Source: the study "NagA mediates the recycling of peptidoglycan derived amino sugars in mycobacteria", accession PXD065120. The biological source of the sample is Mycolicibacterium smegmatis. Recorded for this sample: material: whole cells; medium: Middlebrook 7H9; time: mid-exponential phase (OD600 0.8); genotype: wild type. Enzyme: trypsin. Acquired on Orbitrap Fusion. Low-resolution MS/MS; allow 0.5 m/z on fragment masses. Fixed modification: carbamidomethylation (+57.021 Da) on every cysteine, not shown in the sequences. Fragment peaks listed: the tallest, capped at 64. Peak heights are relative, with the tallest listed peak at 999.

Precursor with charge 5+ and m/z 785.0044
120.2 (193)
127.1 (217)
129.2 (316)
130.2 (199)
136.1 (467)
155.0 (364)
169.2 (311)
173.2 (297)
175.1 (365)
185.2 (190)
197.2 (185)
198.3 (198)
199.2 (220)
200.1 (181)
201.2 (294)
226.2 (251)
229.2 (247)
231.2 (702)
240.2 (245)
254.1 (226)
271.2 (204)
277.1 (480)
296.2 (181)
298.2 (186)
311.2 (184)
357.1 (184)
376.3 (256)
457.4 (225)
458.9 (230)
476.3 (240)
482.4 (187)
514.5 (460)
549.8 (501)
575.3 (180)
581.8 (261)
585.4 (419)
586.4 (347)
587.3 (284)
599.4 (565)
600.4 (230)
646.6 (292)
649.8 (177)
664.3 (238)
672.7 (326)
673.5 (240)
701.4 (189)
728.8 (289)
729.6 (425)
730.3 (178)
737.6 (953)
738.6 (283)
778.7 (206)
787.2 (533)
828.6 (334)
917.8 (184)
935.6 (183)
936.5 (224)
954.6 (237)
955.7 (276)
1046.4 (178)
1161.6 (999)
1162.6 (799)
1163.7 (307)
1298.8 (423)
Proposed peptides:
1. NGGEKEFHQAVFEVLQSLGPVVEKHPEYADNAIIR (confident, 99%)
Chemical formula: C176H270N48O54 | Calculated mass: 3919.9857 Da | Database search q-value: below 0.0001 | Source protein: Glutamate dehydrogenase (MSMEI_5292, I7GFB9) | Precursor neutral mass: 3919.986 Da
Labelled peaks: 1161.6 y10 | 737.6 b13++ | 1162.6 y10 13C | 599.4 b11++ | 787.2 b14++ | 549.8 b10++ | 136.1 imm Y | 514.5 b9++ | 1298.8 y11 | 175.1 y1 | 155.0 b2-NH3 | 201.2 a3 or y3++ | 229.2 b3 | 954.6 y17++ | 778.7 y13++ | 271.2 y2-NH3 | 120.2 imm F | 701.4 y6 | 935.6 y8 | 649.8 y11++